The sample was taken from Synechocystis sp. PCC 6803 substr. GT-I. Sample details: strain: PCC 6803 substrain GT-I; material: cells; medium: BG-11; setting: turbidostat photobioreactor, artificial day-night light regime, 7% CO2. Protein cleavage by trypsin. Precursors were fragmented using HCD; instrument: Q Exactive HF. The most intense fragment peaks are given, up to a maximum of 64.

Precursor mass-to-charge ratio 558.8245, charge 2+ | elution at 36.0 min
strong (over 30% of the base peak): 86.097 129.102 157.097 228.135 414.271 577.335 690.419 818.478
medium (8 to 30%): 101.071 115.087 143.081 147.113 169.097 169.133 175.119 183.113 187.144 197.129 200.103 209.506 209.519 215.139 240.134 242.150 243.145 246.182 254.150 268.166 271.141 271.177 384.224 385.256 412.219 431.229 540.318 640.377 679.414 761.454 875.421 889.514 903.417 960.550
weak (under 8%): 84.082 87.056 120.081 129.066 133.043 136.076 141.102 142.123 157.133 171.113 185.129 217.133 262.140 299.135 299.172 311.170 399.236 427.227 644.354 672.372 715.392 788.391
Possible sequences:
#1 GVAAGALYPAVK, 99%
Mods: none | Calculated mass: 1115.6339 Da | Precursor mass error: +0.5 ppm | Explained intensity: 76% | Cleavages seen: 9 of 11 | Protein: Cytochrome b6-f complex iron-sulfur subunit 2 (petC2, P26290) | Location: 29-40 | Taxon: Synechocystis sp. | Specificity: one end was not made by the enzyme
Explained peaks:
84.082: K-NH3 immonium
86.097: L/I immonium
101.071: internal-AG-CO
115.087: internal-AA-CO
129.066: internal-AG
129.102: a2+
136.076: Y immonium
141.102: internal-PA-CO
143.081: internal-AA
147.113: y1+
157.097: b2+
157.133: internal-AL-CO
169.097: internal-PA
171.113: internal-VA
185.129: internal-AL
200.103: internal-AAG
228.135: b3+
242.150: internal-VAA
246.182: y2+
268.166: internal-PAV
271.141: internal-AAGA
271.177: a4+
299.172: b4+
399.236: a6+
414.271: y4+
427.227: b6+
431.229: internal-YPAV
540.318: b7+
577.335: y5+
690.419: y6+
761.454: y7+
818.478: y8+
889.514: y9+
960.550: y10+